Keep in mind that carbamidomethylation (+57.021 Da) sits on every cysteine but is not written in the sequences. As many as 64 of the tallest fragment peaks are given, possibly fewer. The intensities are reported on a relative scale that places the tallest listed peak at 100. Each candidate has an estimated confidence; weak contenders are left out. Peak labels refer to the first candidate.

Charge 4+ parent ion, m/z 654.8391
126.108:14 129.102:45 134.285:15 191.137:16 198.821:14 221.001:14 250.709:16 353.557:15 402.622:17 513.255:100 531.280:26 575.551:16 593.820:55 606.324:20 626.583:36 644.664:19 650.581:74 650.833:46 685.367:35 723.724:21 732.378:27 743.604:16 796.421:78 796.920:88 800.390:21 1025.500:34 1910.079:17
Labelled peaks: 685.367 [y6]; 800.390 [y7]; 1025.500 [y9]; 513.255 [y9++]; 593.820 [y20++++]; 732.378 [b12++]; 796.421 [b13++]; 531.280 [b13+++]; 606.324 [b15+++]; 644.664 [b16+++]; 650.581 [precursor-NH3++++]; 650.833 [precursor-NH3++++ isotope]; 796.920 [b13++ isotope]
Best hit: DEWRPAERPTPKKPQDNLRPEG
Estimated probability: 0.60
Close rivals: anything else [0.40]
Measured neutral mass: 2615.327 Da

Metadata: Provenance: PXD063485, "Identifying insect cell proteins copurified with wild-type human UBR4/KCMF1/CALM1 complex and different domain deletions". Sample: Trichoplusia ni. Human UBR4/KCMF1/CALM1 E4 ubiquitin ligase complexes (wild type and deletions of the KCMF1 ZZ-DZB domain, the UBR4 BS2 domain or the UBR4 UBL domain) were purified from insect cells. LC-MS identified insect proteins that copurify with the complexes, looking for proteins lost on domain deletion. Digests with three proteases were used to map the native N-termini of the copurified proteins. Each run is a combined search result covering several complex variants. Experimental condition: strain: High Five cells; material: purified recombinant human UBR4/KCMF1/CALM1 complex with copurified insect proteins; extract: HisTrap affinity and size-exclusion purification. Enzyme used for proteolysis: Asp-N. Instrument used: Orbitrap Exploris 480. Fragmentation used: HCD.